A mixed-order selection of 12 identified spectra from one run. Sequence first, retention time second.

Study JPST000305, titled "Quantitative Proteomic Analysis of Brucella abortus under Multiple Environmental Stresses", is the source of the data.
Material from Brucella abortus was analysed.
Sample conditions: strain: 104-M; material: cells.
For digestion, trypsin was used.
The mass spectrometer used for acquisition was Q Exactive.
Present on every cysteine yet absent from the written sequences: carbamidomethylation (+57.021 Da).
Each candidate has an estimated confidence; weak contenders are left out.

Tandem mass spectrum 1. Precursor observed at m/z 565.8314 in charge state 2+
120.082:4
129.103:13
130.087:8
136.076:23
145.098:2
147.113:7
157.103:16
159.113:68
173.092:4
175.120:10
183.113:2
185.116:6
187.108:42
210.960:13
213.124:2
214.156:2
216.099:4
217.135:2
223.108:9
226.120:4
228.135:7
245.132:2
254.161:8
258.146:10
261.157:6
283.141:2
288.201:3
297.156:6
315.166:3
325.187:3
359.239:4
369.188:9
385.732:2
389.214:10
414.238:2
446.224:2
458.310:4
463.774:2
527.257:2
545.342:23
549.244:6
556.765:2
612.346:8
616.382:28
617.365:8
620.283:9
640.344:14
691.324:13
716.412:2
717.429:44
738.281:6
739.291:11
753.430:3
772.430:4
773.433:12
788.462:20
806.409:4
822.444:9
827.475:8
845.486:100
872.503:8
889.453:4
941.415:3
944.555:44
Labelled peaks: {"175.120": "y1", "288.201": "y2", "359.239": "y3", "458.310": "y4", "545.342": "y5", "616.382": "y6", "717.429": "y7", "788.462": "y8", "845.486": "y9", "944.555": "y10", "187.108": "b2", "414.238": "b5", "772.430": "b9", "385.732": "y8-H2O 2+", "827.475": "y9-H2O", "463.774": "y10-H2O 2+", "325.187": "b4-H2O", "159.113": "a2", "145.098": "internal AT-CO", "173.092": "internal AT", "228.135": "internal VGA", "258.146": "internal ASV"}
Sequence: SVVGATASVALR (high, 99%)
Recorded at 40.5 min

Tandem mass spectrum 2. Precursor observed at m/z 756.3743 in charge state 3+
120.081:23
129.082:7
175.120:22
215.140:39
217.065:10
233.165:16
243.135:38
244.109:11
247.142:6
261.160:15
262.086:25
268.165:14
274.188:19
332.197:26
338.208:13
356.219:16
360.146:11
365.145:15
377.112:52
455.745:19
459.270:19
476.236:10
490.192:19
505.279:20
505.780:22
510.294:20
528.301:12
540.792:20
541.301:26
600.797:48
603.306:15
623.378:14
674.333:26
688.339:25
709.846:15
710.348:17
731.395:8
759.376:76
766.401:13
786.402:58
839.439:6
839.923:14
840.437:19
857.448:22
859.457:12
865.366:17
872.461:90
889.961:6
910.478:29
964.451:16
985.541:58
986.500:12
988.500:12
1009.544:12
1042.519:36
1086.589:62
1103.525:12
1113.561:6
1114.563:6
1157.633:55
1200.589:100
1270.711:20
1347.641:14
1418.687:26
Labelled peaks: {"175.120": "y1", "274.188": "y2", "603.306": "y5", "731.395": "y6", "859.457": "y7", "988.500": "y8", "1103.525": "y9", "1200.589": "y10", "600.797": "y10 2+", "1347.641": "y11", "674.333": "y11 2+", "1418.687": "y12", "709.846": "y12 2+", "766.401": "y13 2+", "839.923": "y14 2+", "262.086": "b2", "377.112": "b3", "490.192": "b4", "129.082": "y2-NH3 2+", "332.197": "internal FIA", "120.081": "Imm-F", "710.348": "y12 2+ isotope"}
Sequence: M(ox)NDLVFIAFPDEQKAEEVR (high, 99%)
Further peaks fit a co-eluting peptide: EIIATLLANDAVNR/2 at m/z 756.92, with b2 243.135, b3 356.219, b5 528.301, y6 688.339, y7 759.376, y8 872.461, y9 985.541, y10 1086.589, y12 1270.711
Recorded at 62.5 min

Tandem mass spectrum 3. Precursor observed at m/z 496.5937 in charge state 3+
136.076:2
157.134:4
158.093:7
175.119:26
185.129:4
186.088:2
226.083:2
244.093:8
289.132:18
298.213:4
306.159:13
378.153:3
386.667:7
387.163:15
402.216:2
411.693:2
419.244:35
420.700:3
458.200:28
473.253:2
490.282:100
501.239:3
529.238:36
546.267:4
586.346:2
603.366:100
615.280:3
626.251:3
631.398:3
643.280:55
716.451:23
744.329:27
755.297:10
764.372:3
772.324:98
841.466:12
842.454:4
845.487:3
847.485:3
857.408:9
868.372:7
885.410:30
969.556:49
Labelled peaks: {"175.119": "y1", "306.159": "y2", "419.244": "y3", "490.282": "y4", "603.366": "y5", "716.451": "y6", "845.487": "y7", "387.163": "b3", "458.200": "b4", "529.238": "b5", "643.280": "b6", "772.324": "b7", "386.667": "b7 2+", "885.410": "b8", "158.093": "y1-NH3", "289.132": "y2-NH3", "402.216": "y3-NH3", "473.253": "y4-NH3", "626.251": "b6-NH3", "755.297": "b7-NH3", "378.153": "b7-NH3 2+", "501.239": "a5", "744.329": "a7", "857.408": "a8", "157.134": "internal LA-CO", "185.129": "internal LA", "186.088": "internal AN", "226.083": "internal NE-H2O", "244.093": "internal NE", "298.213": "internal LLA"}
Sequence: RDDAANELLAIMR (high, 99%)
Recorded at 62.7 min

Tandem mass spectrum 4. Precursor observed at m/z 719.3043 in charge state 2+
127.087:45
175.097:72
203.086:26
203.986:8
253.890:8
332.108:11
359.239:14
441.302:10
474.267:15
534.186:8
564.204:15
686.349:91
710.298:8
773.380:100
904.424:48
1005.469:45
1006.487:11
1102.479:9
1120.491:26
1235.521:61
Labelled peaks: {"359.239": "y3", "474.267": "y4", "686.349": "y6", "773.380": "y7", "904.424": "y8", "1005.469": "y9", "1120.491": "y10", "1235.521": "y11", "203.086": "b2", "534.186": "b5", "1102.479": "y10-H2O", "710.298": "precursor-H2O 2+", "332.108": "internal DDT"}
Sequence: AMDDTMSPDDAIR (high, 99%)
Recorded at 39.6 min

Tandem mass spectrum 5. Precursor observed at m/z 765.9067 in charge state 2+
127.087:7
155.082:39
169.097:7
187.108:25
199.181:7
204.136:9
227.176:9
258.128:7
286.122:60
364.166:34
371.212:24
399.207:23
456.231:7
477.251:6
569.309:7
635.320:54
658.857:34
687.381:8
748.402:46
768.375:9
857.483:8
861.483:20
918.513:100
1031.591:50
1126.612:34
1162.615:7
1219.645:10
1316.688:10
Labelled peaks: {"204.136": "y2", "364.166": "y3", "477.251": "y4", "635.320": "y6", "748.402": "y7", "861.483": "y8", "918.513": "y9", "1031.591": "y10", "1162.615": "y11", "1219.645": "y12", "1316.688": "y13", "658.857": "y13 2+", "187.108": "a2", "127.087": "internal PG-CO", "155.082": "internal PG", "199.181": "internal LL-CO", "227.176": "internal LL", "286.122": "internal PGM", "399.207": "internal PGMI", "569.309": "internal PGMIGL"}
Sequence: DVPGMIGLLGTICGK (high, 99%)
Recorded at 74.2 min

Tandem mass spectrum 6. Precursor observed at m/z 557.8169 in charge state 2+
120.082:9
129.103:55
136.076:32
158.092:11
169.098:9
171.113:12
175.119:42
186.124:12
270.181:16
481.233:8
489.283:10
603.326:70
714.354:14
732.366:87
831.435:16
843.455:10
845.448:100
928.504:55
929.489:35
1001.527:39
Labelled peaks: {"175.119": "y1", "489.283": "y4", "603.326": "y5", "732.366": "y6", "845.448": "y7", "1001.527": "y9", "171.113": "b2", "270.181": "b3", "158.092": "y1-NH3", "714.354": "y6-H2O"}
Sequence: LGVLENSNLR (high, 99%)
Recorded at 40.8 min

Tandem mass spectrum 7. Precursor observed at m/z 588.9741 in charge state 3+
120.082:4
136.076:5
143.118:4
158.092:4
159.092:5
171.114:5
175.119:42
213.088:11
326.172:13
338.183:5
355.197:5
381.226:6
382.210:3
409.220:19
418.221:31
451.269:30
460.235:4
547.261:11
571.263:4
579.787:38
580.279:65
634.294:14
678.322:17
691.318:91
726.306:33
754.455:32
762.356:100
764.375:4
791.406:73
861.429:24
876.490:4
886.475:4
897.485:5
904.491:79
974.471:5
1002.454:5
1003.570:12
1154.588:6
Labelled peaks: {"175.119": "y1", "418.221": "y3", "547.261": "y4", "634.294": "y5", "691.318": "y6", "762.356": "y7", "861.429": "y8", "409.220": "b4", "678.322": "b7", "791.406": "b8", "904.491": "b9", "158.092": "y1-NH3", "886.475": "b9-H2O", "381.226": "a4", "876.490": "a9", "143.118": "internal VA-CO", "171.114": "internal VA", "159.092": "Imm-W"}
Sequence: GTLHPGDILVAGSEWGR (high, 99%)
Recorded at 56.6 min

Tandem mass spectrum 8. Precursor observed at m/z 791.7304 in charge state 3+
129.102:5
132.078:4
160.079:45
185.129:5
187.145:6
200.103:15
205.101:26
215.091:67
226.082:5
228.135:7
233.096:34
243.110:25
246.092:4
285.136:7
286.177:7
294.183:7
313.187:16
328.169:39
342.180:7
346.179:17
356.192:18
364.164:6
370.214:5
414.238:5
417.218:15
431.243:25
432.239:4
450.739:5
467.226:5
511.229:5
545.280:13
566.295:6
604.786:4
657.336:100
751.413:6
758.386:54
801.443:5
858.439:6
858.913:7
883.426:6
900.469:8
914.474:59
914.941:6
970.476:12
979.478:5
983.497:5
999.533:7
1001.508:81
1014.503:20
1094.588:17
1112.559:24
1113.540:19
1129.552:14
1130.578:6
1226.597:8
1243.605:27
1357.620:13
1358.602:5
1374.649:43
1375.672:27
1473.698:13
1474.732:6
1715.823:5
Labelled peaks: {"294.183": "y2", "431.243": "y3", "657.336": "y5", "758.386": "y6", "914.474": "y8", "1001.508": "y9", "1129.552": "y10", "1243.605": "y11", "1374.649": "y12", "1473.698": "y13", "1715.823": "y15", "914.941": "y16 2+", "1014.503": "y18 2+", "233.096": "b2", "346.179": "b3", "417.218": "b4", "545.280": "b5", "900.469": "b8", "999.533": "b9", "1130.578": "b10", "129.102": "y1-H2O", "983.497": "y9-H2O", "1357.620": "y12-NH3", "970.476": "y17-NH3 2+", "328.169": "b3-H2O", "883.426": "b8-NH3", "1112.559": "b10-H2O", "1113.540": "b10-NH3", "1226.597": "b11-H2O", "205.101": "a2", "185.129": "internal LA", "200.103": "internal AQ", "228.135": "internal LN", "243.110": "internal NQ", "246.092": "internal MN", "285.136": "internal HF", "286.177": "internal TLA", "313.187": "internal LAQ", "342.180": "internal NQV", "356.192": "internal QLN", "364.164": "internal PEH", "414.238": "internal TLAQ", "511.229": "internal PEHF"}
Sequence: MTLAQLNQVMNQSGVTPEHFK (high, 99%)
Recorded at 63.0 min

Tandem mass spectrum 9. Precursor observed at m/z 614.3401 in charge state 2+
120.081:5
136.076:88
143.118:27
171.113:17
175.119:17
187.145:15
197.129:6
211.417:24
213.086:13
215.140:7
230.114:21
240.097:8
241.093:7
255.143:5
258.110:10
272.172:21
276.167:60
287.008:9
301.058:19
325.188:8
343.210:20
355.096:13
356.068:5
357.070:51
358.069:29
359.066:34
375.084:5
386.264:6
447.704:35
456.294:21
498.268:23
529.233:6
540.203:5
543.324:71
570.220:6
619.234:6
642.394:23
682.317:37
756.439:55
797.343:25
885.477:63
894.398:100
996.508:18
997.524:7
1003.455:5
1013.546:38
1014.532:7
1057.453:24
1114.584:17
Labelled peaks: {"175.119": "y1", "272.172": "y2", "343.210": "y3", "456.294": "y4", "543.324": "y5", "642.394": "y6", "756.439": "y7", "1013.546": "y9", "1114.584": "y10", "215.140": "b2", "885.477": "b8", "255.143": "y2-NH3", "996.508": "y9-NH3", "498.268": "y9-H2O 2+", "197.129": "b2-H2O", "325.188": "b3-H2O", "187.145": "a2"}
Sequence: ITQENVSIAPR (high, 99%)
Recorded at 31.5 min

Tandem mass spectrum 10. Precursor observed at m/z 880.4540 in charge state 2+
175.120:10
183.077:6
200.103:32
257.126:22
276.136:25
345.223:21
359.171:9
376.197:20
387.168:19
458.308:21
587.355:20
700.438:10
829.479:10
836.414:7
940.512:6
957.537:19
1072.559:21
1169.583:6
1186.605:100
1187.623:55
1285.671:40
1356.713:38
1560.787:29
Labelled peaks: {"175.120": "y1", "345.223": "y3", "458.308": "y4", "587.355": "y5", "700.438": "y6", "829.479": "y7", "957.537": "y8", "1072.559": "y9", "1186.605": "y10", "1285.671": "y11", "1356.713": "y12", "1560.787": "y14", "200.103": "b2", "257.126": "b3", "940.512": "y8-NH3", "1169.583": "y10-NH3", "836.414": "y15-NH3 2+", "183.077": "b2-NH3", "387.168": "b4-NH3", "276.136": "internal GFA"}
Sequence: AQGFAVNDQELELGLR (high, 99%)
Recorded at 59.8 min

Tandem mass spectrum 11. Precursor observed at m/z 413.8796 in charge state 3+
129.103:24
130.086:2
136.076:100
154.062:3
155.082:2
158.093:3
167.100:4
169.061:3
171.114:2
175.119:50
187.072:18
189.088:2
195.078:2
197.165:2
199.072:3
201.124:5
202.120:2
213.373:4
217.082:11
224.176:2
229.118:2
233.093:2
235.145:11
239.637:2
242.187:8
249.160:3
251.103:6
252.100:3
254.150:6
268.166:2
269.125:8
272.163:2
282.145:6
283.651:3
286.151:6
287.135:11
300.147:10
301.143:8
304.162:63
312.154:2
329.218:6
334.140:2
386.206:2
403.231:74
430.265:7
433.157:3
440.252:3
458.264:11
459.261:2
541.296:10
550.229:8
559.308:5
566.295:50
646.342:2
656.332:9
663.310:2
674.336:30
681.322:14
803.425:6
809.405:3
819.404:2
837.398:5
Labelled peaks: {"175.119": "y1", "304.162": "y2", "403.231": "y3", "202.120": "y3 2+", "566.295": "y4", "283.651": "y4 2+", "681.322": "y5", "242.187": "b2", "329.218": "b3", "458.264": "b4", "559.308": "b5", "674.336": "b6", "837.398": "b7", "158.093": "y1-NH3", "286.151": "y2-H2O", "287.135": "y2-NH3", "386.206": "y3-NH3", "663.310": "y5-H2O", "224.176": "b2-H2O", "440.252": "b4-H2O", "541.296": "b5-H2O", "656.332": "b6-H2O", "430.265": "a4", "646.342": "a6", "809.405": "a7", "189.088": "internal SE-CO", "199.072": "internal SE-H2O", "201.124": "internal LS", "217.082": "internal SE", "229.118": "internal VE", "433.157": "internal SETD", "136.076": "Imm-Y"}
Sequence: KLSETDYVER (high, 99%)
Recorded at 24.0 min

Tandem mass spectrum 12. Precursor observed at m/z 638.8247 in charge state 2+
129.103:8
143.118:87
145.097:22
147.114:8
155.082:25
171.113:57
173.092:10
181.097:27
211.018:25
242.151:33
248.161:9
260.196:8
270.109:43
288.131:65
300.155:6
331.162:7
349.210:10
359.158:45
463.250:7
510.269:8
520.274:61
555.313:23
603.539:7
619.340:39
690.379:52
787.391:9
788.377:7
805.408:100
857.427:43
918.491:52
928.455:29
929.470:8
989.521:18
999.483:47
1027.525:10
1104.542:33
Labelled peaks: {"147.114": "y1", "248.161": "y2", "349.210": "y3", "463.250": "y4", "520.274": "y5", "619.340": "y6", "690.379": "y7", "805.408": "y8", "918.491": "y9", "989.521": "y10", "1104.542": "y11", "173.092": "b2", "359.158": "b4", "129.103": "y1-H2O", "787.391": "y8-H2O", "788.377": "y8-NH3", "155.082": "b2-H2O", "270.109": "b3-H2O", "145.097": "a2", "331.162": "a4", "143.118": "internal AV-CO", "171.113": "internal AV", "300.155": "internal DAL"}
Sequence: ATDALDAVGNTTK (high, 99%)
Recorded at 32.3 min